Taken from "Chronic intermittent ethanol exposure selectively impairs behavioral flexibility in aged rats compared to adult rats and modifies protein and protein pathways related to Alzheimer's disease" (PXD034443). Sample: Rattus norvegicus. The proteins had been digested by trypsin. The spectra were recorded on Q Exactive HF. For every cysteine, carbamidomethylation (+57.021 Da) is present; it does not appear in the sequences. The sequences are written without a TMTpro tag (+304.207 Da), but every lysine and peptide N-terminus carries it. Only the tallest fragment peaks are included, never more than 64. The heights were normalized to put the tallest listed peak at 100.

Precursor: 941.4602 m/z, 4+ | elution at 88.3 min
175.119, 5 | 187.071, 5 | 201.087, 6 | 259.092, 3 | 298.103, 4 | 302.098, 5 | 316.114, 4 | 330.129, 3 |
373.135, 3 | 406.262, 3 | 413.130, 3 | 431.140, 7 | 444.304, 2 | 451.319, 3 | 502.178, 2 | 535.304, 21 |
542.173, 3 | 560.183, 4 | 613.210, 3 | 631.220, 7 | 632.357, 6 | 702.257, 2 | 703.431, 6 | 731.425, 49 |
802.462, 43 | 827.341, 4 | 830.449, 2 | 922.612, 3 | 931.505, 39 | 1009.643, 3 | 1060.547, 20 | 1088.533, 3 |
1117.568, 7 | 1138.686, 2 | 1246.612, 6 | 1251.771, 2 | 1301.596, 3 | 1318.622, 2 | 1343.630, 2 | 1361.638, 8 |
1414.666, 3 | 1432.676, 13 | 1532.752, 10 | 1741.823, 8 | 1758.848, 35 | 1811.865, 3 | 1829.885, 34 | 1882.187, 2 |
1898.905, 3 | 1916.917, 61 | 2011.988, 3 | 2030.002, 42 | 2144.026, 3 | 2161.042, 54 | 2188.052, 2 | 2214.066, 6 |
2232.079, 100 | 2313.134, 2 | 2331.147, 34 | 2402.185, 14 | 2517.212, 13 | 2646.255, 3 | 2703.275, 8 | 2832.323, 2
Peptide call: TEPVAEEGEDAVAMLSAPETLTEEEQEELRR [almost certain]
PTMs: only the fixed ones
Elemental formula: C151[13C]7H257N39[15N]2O62S
Monoisotopic mass: 3761.8114 Da
Precursor error: +0.1 ppm
Cleavages seen: 23 of 30
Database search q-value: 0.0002
Protein: Tumor protein D52 (Tpd52, A0ABK0LBP7)
Protein positions: 149-179
Taxon: Rattus norvegicus
Observed mass: 3761.812 Da
Explained peaks: y1 = 175.119, internal EG = 187.071, internal AE = 201.087, internal EE = 259.092, internal EEG-H2O = 298.103, internal GED = 302.098, internal EEG = 316.114, internal AEE = 330.129, internal GEDA = 373.135, b1 = 406.262, internal EGED = 431.140, y3 = 444.304, b2 = 535.304, b3 = 632.357, a4 = 703.431, b4 = 731.425, b5 = 802.462, y6 = 830.449, b6 = 931.505, b7 = 1060.547, y8 = 1088.533, b8 = 1117.568, b9 = 1246.612, y10-NH3 = 1301.596, y10 = 1318.622, b10-H2O = 1343.630, b10 = 1361.638, b11-H2O = 1414.666, b11 = 1432.676, y12 = 1532.752, y14-NH3 = 1741.823, y14 = 1758.848, y15-H2O = 1811.865, y15 = 1829.885, y16-H2O = 1898.905, y16 = 1916.917, y17-H2O = 2011.988, y17 = 2030.002, y18-NH3 = 2144.026, y18 = 2161.042, y19-H2O = 2214.066, y19 = 2232.079, y20-H2O = 2313.134, y20 = 2331.147, y21 = 2402.185, y22 = 2517.212, y23 = 2646.255, y24 = 2703.275, y25 = 2832.323